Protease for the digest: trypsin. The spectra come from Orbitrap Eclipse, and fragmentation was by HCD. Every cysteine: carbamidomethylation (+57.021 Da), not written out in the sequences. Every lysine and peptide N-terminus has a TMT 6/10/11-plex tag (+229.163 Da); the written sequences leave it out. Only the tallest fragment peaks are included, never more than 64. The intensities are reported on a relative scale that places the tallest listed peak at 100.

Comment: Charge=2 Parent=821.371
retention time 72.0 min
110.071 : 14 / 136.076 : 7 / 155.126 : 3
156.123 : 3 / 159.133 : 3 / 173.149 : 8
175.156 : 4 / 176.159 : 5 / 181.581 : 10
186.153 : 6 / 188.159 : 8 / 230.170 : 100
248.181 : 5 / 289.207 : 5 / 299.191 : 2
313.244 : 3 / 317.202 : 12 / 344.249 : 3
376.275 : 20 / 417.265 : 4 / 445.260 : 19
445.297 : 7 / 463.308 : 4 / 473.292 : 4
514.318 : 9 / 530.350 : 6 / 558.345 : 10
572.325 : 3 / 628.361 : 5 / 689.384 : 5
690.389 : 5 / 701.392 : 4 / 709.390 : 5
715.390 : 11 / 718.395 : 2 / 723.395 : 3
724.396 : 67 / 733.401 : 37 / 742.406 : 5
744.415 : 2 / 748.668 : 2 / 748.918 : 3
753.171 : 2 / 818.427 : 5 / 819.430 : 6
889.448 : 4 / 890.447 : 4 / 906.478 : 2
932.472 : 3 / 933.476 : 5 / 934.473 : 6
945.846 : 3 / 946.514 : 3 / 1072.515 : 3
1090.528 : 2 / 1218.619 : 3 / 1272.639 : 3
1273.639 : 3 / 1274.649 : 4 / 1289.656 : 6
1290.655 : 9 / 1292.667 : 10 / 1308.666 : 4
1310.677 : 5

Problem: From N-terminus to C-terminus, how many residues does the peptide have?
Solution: The peptide has 9 residues.

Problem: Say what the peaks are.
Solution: 376.275 y1 +K; 317.202 b1 +S; 445.260 b2 +Q; 558.345 b3 +L; 689.384 b4 +M; 818.427 b5 +E; 932.472 b6 +N; 445.297 y2-H3PO4; 289.207 a1; 417.265 a2; 530.350 a3; 230.170 tag ion

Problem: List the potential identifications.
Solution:
1. SQLMENS(+79.97)S(+79.97)K	99%

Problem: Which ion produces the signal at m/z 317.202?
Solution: The ion b1 accounts for m/z 317.202: the first residue (S), charge 1+.

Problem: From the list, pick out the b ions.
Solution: b1, b2, b3, b4, b5 and b6.